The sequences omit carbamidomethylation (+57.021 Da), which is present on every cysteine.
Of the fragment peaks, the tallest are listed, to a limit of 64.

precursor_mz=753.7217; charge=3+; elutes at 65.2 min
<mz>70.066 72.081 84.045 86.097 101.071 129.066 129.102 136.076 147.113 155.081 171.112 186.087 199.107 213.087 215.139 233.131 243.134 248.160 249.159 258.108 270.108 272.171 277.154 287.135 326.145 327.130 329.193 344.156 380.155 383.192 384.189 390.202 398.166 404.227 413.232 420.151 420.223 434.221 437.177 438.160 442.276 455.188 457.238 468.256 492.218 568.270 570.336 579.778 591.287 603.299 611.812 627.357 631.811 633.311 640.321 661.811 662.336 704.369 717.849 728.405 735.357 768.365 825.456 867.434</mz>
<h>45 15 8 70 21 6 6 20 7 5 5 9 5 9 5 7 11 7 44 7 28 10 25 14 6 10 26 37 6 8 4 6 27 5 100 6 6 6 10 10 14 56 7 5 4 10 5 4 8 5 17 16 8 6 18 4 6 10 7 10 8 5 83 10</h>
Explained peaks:
272.17 y2 +PR
329.19 y3 +G
442.28 y4 +L
570.34 y5 +Q
627.36 y6 +G
728.41 y7 +T
825.46 y8 +P
413.23 y8(2+)
611.81 y12(2+)
277.15 b2 +IY
768.37 b6
867.43 b7 +V
434.22 b7(2+)
717.85 b13(2+)
404.23 y8-H2O(2+)
468.26 y9-H2O(2+)
603.30 y12-NH3(2+)
631.81 y13-NH3(2+)
249.16 a2
155.08 int(GP)
171.11 int(IG)
186.09 int(GQ)
199.11 int(PT)
213.09 int(PD)
258.11 int(EQ)
270.11 int(GPD)
287.14 int(TGQ)
327.13 int(GPDG)
383.19 int(IGPD)
384.19 int(GQPT)
398.17 int(PDGQ)
492.22 int(PHEQ)
591.29 int(PHEQV)
704.37 int(PHEQVI)
70.07 immonium P
72.08 immonium V
84.05 immonium E-H2O
86.10 immonium L/I
101.07 immonium Q
136.08 immonium Y
Best candidate: IYPHEQVIGPDGQPTGQLGPR
Estimated probability: 99%
Competing matches: none
Elemental formula: C100H155N29O31; Theoretical neutral mass: 2258.1444 Da; Error: -0.5 ppm; Explained intensity: 74%; Bonds covered: 11 of 20; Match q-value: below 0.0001; Observed mass: 2258.143 Da; Order not shown by the fragments: I1-Y2, P3-Q6, I8-G9, P10-Q13, P20-R21

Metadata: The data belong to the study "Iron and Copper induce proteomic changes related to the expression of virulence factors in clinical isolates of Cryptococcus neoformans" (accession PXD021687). In terms of species, the sample is from Cryptococcus neoformans VNI. Sample details: strain: clinical isolate 2807 (VNI); material: cytoplasmic protein extract of yeast cells; medium: minimal medium. The digestion used trypsin. Measured on Q Exactive HF.